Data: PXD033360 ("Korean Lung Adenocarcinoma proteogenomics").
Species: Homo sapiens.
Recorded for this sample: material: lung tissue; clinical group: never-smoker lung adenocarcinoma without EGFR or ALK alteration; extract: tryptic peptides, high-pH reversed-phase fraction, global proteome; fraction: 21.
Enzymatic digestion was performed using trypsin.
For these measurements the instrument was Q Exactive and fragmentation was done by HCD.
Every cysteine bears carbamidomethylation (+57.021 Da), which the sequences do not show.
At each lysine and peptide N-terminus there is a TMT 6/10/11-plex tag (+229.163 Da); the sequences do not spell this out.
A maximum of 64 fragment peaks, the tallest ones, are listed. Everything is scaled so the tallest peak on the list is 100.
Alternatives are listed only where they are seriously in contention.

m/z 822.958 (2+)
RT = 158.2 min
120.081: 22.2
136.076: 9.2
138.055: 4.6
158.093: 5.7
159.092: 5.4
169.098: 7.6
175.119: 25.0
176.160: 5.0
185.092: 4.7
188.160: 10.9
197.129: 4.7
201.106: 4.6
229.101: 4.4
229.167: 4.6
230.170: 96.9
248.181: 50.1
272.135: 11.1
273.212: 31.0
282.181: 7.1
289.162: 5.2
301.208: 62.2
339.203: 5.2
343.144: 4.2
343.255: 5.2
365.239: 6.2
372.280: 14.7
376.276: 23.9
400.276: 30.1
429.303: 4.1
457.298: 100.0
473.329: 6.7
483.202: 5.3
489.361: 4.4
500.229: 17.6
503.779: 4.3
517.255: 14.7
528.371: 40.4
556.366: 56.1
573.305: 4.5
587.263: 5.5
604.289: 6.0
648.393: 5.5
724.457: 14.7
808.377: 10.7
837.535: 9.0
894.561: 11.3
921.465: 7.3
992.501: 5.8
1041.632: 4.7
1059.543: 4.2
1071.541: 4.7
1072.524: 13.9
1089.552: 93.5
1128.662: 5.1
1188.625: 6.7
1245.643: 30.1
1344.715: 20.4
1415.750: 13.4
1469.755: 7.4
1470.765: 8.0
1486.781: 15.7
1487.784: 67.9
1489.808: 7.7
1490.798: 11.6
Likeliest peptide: AVGVPALGFSPMNR [almost certain, 99%]
Mods: only the fixed ones
Chemical formula: C71[13C]4H122N19[15N]O19S
Explained intensity: 74%
Precursor neutral mass: 1643.901 Da
Order taken from the database: P11-M12
Identified fragments: b3 at 457.30, whole tag at 230.17, y10 at 1089.55, b1 at 301.21, b4 at 556.37, a4 at 528.37, a1 at 273.21, b2 at 400.28, y12 at 1245.64, y1 at 175.12, immonium F at 120.08, y13 at 1344.72, y4-NH3 at 500.23, y4 at 517.26, b6 at 724.46, a2 at 372.28, y10-NH3 at 1072.52, b8 at 894.56, y2-NH3 at 272.14, y7 at 808.38, b7 at 837.54, int PA at 169.10, y8 at 921.47, int PAL at 282.18, y11 at 1188.63, y5 at 604.29, y9 at 992.50, y1-NH3 at 158.09, y5-NH3 at 587.26, y2 at 289.16, int PALG at 339.20, b10 at 1128.66, int VP at 197.13, b9 at 1041.63, y10-H2O at 1071.54, int SP at 185.09, int PM-CO at 201.11, int PALGFS at 573.31, int PM at 229.10, int PMN at 343.14, a3 at 429.30